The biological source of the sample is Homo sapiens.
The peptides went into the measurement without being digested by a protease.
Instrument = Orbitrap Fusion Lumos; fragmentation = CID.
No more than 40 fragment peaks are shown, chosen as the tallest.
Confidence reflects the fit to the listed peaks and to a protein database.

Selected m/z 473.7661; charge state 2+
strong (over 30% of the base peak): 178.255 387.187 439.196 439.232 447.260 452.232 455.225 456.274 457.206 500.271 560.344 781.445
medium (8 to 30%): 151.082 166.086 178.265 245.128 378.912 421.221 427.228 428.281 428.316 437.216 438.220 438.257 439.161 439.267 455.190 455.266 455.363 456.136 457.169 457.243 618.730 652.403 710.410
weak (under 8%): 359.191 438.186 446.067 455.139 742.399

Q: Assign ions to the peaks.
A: y1 (166.086), a4 (359.191), b4 (387.187), y4 (447.260), b5 (500.271), y5 (560.344), b7 (710.410), b8 (781.445)

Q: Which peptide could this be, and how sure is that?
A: STPTLIPAF
Certainty: fairly confident

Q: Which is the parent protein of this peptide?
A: BCL-6 corepressor-like protein 1 (BCORL1, Q5H9F3), residues 368 to 376.

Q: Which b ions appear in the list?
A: b4, b5, b7 and b8.

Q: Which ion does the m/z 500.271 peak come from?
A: The identity of the m/z 500.271 peak is b5: the first 5 residues (STPTL), charge 1+.

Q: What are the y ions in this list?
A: y1, y4 and y5.